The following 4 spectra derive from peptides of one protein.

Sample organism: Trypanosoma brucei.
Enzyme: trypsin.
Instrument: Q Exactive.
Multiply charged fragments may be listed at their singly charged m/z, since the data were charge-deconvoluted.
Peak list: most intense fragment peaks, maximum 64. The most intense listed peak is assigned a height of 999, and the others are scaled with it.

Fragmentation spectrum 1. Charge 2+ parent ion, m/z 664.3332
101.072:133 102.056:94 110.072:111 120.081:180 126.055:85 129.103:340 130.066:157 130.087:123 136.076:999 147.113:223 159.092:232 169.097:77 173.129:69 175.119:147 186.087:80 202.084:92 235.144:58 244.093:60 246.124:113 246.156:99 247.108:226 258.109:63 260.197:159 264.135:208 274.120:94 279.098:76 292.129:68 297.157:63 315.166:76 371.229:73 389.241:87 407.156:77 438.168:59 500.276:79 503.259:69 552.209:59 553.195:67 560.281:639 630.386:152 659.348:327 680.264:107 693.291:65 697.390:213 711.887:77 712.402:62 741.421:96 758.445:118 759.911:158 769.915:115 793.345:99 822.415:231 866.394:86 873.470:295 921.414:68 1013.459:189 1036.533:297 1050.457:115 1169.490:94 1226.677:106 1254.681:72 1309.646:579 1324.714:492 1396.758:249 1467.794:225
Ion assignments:
147.113  y1
260.197  y2
389.241  y3
630.386  y5
758.445  y6
873.470  y7
1036.533  y8
292.129  b2
129.103  y1-H2O
130.087  y1-NH3
371.229  y3-H2O
500.276  y4-NH3
741.421  y6-NH3
274.120  b2-H2O
438.168  b3-NH3
552.209  b4-H2O
553.195  b4-NH3
680.264  b5-H2O
921.414  b7-H2O
1050.457  b8-H2O
101.072  a1
264.135  a2
407.156  internal YN[Deamidated]Q
102.056  Imm-E
136.076  Imm-Y
Potential peptides: {"QYYN[Deamidated]QIQELK": "99%"}

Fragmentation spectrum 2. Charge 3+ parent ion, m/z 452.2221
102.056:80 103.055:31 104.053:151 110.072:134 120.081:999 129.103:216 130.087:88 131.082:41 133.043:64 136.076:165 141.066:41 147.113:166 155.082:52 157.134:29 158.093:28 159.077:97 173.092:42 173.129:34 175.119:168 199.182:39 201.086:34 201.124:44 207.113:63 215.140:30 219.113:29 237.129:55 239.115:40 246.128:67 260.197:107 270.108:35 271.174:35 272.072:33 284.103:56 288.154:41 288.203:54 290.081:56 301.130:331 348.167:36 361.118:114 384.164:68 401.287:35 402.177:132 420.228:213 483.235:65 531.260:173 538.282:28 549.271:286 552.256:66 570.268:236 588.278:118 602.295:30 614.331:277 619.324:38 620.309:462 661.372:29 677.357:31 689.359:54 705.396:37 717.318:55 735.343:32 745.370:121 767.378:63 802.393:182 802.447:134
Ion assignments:
147.113  y1
260.197  y2
420.228  y3
549.271  y4
620.309  y5
767.378  y6
301.130  b2
402.177  b3
588.278  b5
735.343  b6
129.103  y1-H2O
130.087  y1-NH3
531.260  y4-H2O
384.164  b3-H2O
483.235  b4-H2O
570.268  b5-H2O
173.092  internal AQ[Deamidated]-CO
173.129  internal TV-CO
201.086  internal AQ[Deamidated]
201.124  internal TV
219.113  internal FA
239.115  internal HT
288.154  internal TVS
290.081  internal Q[Deamidated]C[Carbamidomethyl]
361.118  internal AQ[Deamidated]C[Carbamidomethyl]
110.072  Imm-H
120.081  Imm-F
133.043  Imm-C(cam)
136.076  Imm-Y
Potential peptides: {"YHTVSFAQ[Deamidated]C[Carbamidomethyl]IK": "99%"}

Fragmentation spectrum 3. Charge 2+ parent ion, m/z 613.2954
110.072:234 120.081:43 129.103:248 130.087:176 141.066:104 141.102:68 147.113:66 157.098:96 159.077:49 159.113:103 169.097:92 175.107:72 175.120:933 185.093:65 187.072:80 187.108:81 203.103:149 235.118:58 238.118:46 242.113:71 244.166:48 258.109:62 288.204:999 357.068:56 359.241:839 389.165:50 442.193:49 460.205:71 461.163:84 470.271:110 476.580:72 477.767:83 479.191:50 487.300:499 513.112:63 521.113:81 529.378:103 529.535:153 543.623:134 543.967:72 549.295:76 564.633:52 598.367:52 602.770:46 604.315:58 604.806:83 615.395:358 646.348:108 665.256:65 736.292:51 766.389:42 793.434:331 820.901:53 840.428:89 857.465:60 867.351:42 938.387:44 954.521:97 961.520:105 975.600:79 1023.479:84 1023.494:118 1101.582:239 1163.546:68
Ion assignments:
175.120  y1
288.204  y2
359.241  y3
487.300  y4
615.395  y5
766.389  y6
1023.494  y9
203.103  b2
389.165  b4
460.205  b5
867.351  b8
938.387  b9
470.271  y4-NH3
598.367  y5-NH3
185.093  b2-H2O
242.113  b3-H2O
442.193  b5-H2O
175.107  a2
141.066  internal TG-H2O
159.077  internal TG
187.072  internal GE
258.109  internal GEA
479.191  internal AC[Trioxidation]KQ
Potential peptides: {"TTGEAC[Trioxidation]KQALR": "90%"}

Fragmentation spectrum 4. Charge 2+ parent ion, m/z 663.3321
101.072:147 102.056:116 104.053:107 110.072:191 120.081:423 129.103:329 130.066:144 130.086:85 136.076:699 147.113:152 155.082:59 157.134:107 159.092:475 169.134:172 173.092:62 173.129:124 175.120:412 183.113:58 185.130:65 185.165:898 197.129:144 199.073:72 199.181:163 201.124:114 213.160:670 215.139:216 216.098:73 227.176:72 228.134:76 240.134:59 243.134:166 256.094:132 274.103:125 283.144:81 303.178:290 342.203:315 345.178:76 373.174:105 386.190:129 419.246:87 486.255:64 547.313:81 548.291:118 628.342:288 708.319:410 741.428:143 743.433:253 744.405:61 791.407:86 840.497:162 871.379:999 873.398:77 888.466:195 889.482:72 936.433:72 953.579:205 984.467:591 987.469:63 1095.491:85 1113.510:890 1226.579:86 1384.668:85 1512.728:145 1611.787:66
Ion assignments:
175.120  y1
419.246  y3
548.291  y4
708.319  y5
871.379  y6
984.467  y7
1113.510  y8
213.160  b2
342.203  b3
1095.491  y8-H2O
185.165  a2
215.139  internal LE-CO
243.134  internal LE
102.056  Imm-E
104.053  Imm-M
136.076  Imm-Y
Potential peptides: {"VLEIYC[Carbamidomethyl]EMIR": "99%"}

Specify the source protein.
Kinesin-like protein (Tb10.61.1750, Q388B7).

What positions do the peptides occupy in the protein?
YHTVSFAQCIK (118-128), TTGEACKQALR (135-145), QYYNQIQELK (478-487), VLEIYCEMIR (616-625).

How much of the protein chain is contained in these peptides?
42 of 820 residues covered (5%).